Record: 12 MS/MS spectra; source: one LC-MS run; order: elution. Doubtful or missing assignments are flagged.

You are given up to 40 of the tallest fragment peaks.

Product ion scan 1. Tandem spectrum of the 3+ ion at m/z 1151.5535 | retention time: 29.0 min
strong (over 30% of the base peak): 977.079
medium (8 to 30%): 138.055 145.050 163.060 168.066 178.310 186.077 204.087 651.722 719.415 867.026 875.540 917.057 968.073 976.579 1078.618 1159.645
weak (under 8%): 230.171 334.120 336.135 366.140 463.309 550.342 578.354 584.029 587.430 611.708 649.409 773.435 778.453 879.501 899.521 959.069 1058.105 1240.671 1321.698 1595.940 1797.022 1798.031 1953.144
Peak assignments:
ion	m/z
HexNAc fragment	138.055
HexNAc-2H2O	168.066
HexNAc-H2O	186.077
HexNAc	204.087
whole tag	230.171
HexHexNAc	366.140
y2	463.309
y3	550.342
Y0³⁺	584.029
b1	587.430
y4	649.409
Y1³⁺	651.722
Y2³⁺	719.415
Y3³⁺	773.435
y5	778.453
Y0²⁺	875.540
y6	879.501
Y1²⁺	977.079
Y2²⁺	1078.618
Y3²⁺	1159.645
Y4²⁺	1240.671
Y5²⁺	1321.698
Y1	1953.144
Sequences that fit: {"(tmt)-K(tmt)AN(HexNAc2Hex8)VTEVSSK(tmt)": 0.90}
Precursor mass error: -0.9 ppm
Intensity explained: 72%
Cleavages seen: 6 of 9
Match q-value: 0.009
Measured neutral mass: 3451.639 Da

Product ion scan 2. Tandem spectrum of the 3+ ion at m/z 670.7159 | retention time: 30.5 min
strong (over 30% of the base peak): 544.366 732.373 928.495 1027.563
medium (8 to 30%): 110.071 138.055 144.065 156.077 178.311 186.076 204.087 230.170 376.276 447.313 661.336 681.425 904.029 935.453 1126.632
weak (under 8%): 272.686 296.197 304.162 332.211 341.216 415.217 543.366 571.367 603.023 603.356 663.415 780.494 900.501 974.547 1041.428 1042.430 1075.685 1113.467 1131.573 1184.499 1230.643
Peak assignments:
ion	m/z
H immonium	110.071
HexNAc fragment	138.055
HexNAc fragment	144.065
HexNAc-H2O	186.076
HexNAc	204.087
whole tag	230.170
y3²⁺	272.686
internal PVV	296.197
y4²⁺	341.216
y1	376.276
y2	447.313
y3	544.366
Y0³⁺	603.023
Y0³⁺+i	603.356
b4	661.336
y4-H2O	663.415
y4	681.425
b5	732.373
y5	780.494
a7	900.501
Y0²⁺	904.029
b7	928.495
b8	1027.563
y8	1075.685
b9	1126.632
Sequences that fit: {"(tmt)-SSQEAPVVVHPAK(tmt) plus O-linked sugar of composition HexNAc1 (+203.079 Da), site not determined": 0.90}
Measured neutral mass: 2009.126 Da

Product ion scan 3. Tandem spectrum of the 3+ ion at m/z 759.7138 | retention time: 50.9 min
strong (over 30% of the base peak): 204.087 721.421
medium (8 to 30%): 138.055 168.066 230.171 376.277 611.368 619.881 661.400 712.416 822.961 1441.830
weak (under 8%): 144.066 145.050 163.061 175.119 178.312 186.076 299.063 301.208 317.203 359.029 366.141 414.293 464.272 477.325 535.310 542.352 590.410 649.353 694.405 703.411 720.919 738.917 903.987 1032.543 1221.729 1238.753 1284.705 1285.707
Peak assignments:
ion	m/z
HexNAc fragment	138.055
HexNAc fragment	144.066
HexNAc-2H2O	168.066
HexNAc-H2O	186.076
HexNAc	204.087
whole tag	230.171
b1	317.203
HexHexNAc	366.141
y1	376.277
b2	464.272
y2	477.325
b3	535.310
y3	590.410
Y0²⁺	619.881
b4	649.353
Y1²⁺	721.421
Y2²⁺	822.961
Y3²⁺	903.987
Y0	1238.753
Y1	1441.830
Sequences that fit: {"(tmt)-SFAN(HexNAc2Hex3Fuc1)LTK(tmt)": 0.90}
Precursor mass error: +0.4 ppm
Intensity explained: 77%
Cleavages seen: 6 of 6
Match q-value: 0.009
Measured neutral mass: 2276.120 Da

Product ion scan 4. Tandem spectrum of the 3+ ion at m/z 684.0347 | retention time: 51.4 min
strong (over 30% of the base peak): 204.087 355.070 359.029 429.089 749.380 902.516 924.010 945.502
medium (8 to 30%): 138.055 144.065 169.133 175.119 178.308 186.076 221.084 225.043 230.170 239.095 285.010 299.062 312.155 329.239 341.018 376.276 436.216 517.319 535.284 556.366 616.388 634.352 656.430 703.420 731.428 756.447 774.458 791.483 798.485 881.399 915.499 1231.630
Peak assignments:
ion	m/z
HexNAc fragment	138.055
HexNAc fragment	144.065
y1	175.119
HexNAc-H2O	186.076
HexNAc	204.087
whole tag	230.170
internal PVD	312.155
b1	329.239
y4	436.216
b3	517.319
y5	535.284
b4	616.388
y6	634.352
b5	703.420
y7	749.380
b6-H2O	756.447
b6	774.458
b7	902.516
Y0²⁺	924.010
y9	945.502
y12	1231.630
Sequences that fit: {"(tmt)-VTSVSAQPVDVVSSSR + O-linked sugar of composition HexNAc1 (+203.079 Da) (site open)": 0.90}
Measured neutral mass: 2049.082 Da

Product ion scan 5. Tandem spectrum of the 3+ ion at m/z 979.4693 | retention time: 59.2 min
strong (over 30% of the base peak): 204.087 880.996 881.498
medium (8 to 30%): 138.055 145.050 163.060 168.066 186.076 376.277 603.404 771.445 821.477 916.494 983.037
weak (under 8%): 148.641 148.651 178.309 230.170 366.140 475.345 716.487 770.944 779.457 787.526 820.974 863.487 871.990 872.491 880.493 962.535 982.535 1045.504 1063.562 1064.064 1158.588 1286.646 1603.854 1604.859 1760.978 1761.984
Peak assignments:
ion	m/z
HexNAc fragment	138.055
HexNAc-2H2O	168.066
HexNAc-H2O	186.076
HexNAc	204.087
whole tag	230.170
HexHexNAc	366.140
y1	376.277
y2	475.345
y3	603.404
y4	716.487
Y0²⁺	779.457
y5	787.526
Y1²⁺	880.996
Y1²⁺+i	881.498
Y2²⁺	982.535
Y3²⁺	1063.562
Y1	1760.978
Y1+i	1761.984
Sequences that fit: {"(tmt)-N(HexNAc2Hex6)YTYAIQVK(tmt)": 0.90}
Precursor mass error: +4.6 ppm
Intensity explained: 70%
Cleavages seen: 5 of 8
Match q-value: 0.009
Measured neutral mass: 2935.386 Da

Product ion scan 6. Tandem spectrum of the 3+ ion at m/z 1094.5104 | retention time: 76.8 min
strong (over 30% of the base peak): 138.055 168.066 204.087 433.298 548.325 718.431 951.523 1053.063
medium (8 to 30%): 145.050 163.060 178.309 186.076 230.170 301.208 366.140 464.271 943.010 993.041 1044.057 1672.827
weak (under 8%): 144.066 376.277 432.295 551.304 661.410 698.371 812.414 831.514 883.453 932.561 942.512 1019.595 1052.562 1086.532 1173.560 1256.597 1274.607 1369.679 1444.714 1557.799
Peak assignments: nothing assigned
Sequences that fit: unknown
Measured neutral mass: 3280.509 Da

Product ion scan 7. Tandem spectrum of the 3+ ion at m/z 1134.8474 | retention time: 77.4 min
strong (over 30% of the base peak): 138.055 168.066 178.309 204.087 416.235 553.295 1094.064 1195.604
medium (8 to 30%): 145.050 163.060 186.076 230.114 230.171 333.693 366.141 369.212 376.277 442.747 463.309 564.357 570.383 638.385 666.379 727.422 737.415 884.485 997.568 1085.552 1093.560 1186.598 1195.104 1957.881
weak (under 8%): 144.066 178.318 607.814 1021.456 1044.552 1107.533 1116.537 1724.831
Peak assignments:
ion	m/z
HexNAc fragment	138.055
HexNAc fragment	144.066
HexNAc-2H2O	168.066
HexNAc-H2O	186.076
HexNAc	204.087
whole tag	230.171
b4²⁺	333.693
HexHexNAc	366.141
b5²⁺	369.212
y1	376.277
b2	416.235
b6²⁺	442.747
y2	463.309
b3	553.295
y3	564.357
b9²⁺	607.814
a4	638.385
b4	666.379
y4	727.422
b5	737.415
b6	884.485
b7	997.568
Y0²⁺	1093.560
Y1²⁺	1195.104
Sequences that fit: {"(tmt)-ADHIAFLC(cam)GMN(HexNAc2Hex5)YTSK(tmt)": 0.90}
Precursor mass error: -2.7 ppm
Intensity explained: 67%
Cleavages seen: 11 of 14
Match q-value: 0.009
Measured neutral mass: 3401.520 Da

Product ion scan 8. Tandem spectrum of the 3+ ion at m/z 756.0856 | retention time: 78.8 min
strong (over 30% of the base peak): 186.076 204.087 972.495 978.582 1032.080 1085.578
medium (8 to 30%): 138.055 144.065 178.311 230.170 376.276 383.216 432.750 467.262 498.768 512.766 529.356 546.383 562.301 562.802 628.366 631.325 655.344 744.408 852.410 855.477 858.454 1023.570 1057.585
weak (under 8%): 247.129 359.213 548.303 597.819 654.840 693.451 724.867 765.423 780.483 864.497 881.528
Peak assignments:
ion	m/z
HexNAc fragment	138.055
HexNAc fragment	144.065
HexNAc-H2O	186.076
HexNAc	204.087
whole tag	230.170
b1	359.213
y1	376.276
y6-NH3²⁺	432.750
y3-NH3	529.356
y3	546.383
b4	631.325
y4	693.451
b5	744.408
y12-NH3²⁺	765.423
y5	780.483
b6	858.454
y6-NH3	864.497
y6	881.528
b7	972.495
y7	978.582
Y0²⁺	1032.080
a8	1057.585
b8	1085.578
Sequences that fit: {"(tmt)-EGTNINNIPTSFGLK(tmt) and O-linked sugar of composition HexNAc1 (+203.079 Da), position not fixed by the fragments": 0.90}
Measured neutral mass: 2265.235 Da

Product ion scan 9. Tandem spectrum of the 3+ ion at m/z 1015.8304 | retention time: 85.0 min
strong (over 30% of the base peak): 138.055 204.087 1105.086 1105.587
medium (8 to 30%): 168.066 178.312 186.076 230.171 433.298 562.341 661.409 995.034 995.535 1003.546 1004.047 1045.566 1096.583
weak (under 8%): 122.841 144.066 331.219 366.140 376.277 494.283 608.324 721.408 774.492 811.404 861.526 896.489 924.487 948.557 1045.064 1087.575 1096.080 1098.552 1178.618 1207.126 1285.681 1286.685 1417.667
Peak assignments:
ion	m/z
HexNAc fragment	138.055
HexNAc fragment	144.066
HexNAc-2H2O	168.066
HexNAc-H2O	186.076
HexNAc	204.087
whole tag	230.171
b1	331.219
HexHexNAc	366.140
y1	376.277
y2	433.298
b2	494.283
y3	562.341
b3	608.324
y4	661.409
b4	721.408
y5	774.492
y6	861.526
y7	948.557
Y0²⁺	1003.546
Y0²⁺+i	1004.047
Y1²⁺	1105.086
y10	1285.681
y10+i	1286.685
Sequences that fit: {"(tmt)-TYNISSYSSLVEGK(tmt), glycosylated (about 1038 Da of glycan, composition uncertain), taking the precursor as the M+1 isotope peak": 0.90}
Measured neutral mass: 3044.469 Da

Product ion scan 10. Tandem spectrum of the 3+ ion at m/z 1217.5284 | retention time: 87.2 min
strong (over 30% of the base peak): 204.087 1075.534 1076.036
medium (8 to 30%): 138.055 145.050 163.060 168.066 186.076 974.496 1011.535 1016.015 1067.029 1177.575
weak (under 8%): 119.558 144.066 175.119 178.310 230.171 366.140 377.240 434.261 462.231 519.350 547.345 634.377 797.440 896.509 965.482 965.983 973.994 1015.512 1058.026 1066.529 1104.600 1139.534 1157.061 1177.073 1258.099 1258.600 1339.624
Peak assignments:
ion	m/z
HexNAc fragment	138.055
HexNAc fragment	144.066
HexNAc-2H2O	168.066
y1	175.119
HexNAc-H2O	186.076
HexNAc	204.087
whole tag	230.171
HexHexNAc	366.140
b1	377.240
b2	434.261
y4	462.231
a3	519.350
b3	547.345
b4	634.377
b5	797.440
b6	896.509
Y0²⁺	973.994
Y0²⁺+i	974.496
b7	1011.535
Y1²⁺	1075.534
Y1²⁺+i	1076.036
Y2²⁺	1177.073
Y2²⁺+i	1177.575
Y3²⁺	1258.099
Y3²⁺+i	1258.600
Sequences that fit: {"(tmt)-FGLSYVDFNN(HexNAc2Hex8)VTADR as its M+1 isotope": 0.90}
Intensity explained: 78%
Cleavages seen: 9 of 14
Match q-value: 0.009
Measured neutral mass: 3649.563 Da (M+1 peak)

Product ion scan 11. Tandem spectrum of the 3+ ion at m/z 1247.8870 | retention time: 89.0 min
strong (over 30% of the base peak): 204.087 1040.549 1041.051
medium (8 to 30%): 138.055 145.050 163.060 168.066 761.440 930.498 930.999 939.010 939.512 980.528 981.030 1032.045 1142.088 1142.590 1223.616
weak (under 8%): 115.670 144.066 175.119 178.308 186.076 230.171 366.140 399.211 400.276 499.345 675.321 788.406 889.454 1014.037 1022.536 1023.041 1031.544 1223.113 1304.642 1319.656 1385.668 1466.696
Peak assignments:
ion	m/z
HexNAc fragment	138.055
HexNAc fragment	144.066
HexNAc-2H2O	168.066
y1	175.119
HexNAc-H2O	186.076
HexNAc	204.087
whole tag	230.171
HexHexNAc	366.140
y3	399.211
b2	400.276
b3	499.345
y5	675.321
b5	761.440
y6	788.406
y7	889.454
Y0²⁺	939.010
Y0²⁺+i	939.512
Y1²⁺	1040.549
Y1²⁺+i	1041.051
Y2²⁺	1142.088
Y2²⁺+i	1142.590
Y3²⁺	1223.113
Y3²⁺+i	1223.616
Sequences that fit: {"(tmt)-GLVFDN(HexNAc2Hex9)ITIFESHR": 0.90}
Precursor mass error: +0.1 ppm
Intensity explained: 73%
Cleavages seen: 8 of 13
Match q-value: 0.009
Measured neutral mass: 3740.639 Da

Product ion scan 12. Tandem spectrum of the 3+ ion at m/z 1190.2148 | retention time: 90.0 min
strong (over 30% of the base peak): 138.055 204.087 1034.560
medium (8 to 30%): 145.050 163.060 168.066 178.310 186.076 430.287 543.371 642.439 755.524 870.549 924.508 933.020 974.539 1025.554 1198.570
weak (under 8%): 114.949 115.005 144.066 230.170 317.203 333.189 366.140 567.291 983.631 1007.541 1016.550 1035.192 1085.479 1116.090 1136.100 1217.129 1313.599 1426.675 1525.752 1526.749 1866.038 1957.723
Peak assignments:
ion	m/z
HexNAc fragment	138.055
HexNAc fragment	144.066
HexNAc-2H2O	168.066
HexNAc-H2O	186.076
HexNAc	204.087
whole tag	230.170
b1	317.203
y3	333.189
HexHexNAc	366.140
b2	430.287
b3	543.371
y5	567.291
b4	642.439
b5	755.524
b6	870.549
Y0²⁺	933.020
b7	983.631
Y1²⁺	1034.560
Y2²⁺	1136.100
Y3²⁺	1217.129
Sequences that fit: {"(tmt)-SLIVLDLSN(HexNAc2Hex8)NSFTGR as its M+1 isotope": 0.90}
Intensity explained: 71%
Cleavages seen: 9 of 14
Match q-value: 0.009
Measured neutral mass: 3567.623 Da (M+1 peak)

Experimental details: The sample was prepared from Arabidopsis thaliana. Recorded for this sample: strain: Col-4; material: seedlings; genotype: wild type; medium: half-strength Murashige and Skoog, 1% sucrose, agar; fraction: 5. The peptides result from digestion with trypsin. Peptides were fragmented with HCD and the spectra were recorded on Orbitrap Fusion Lumos.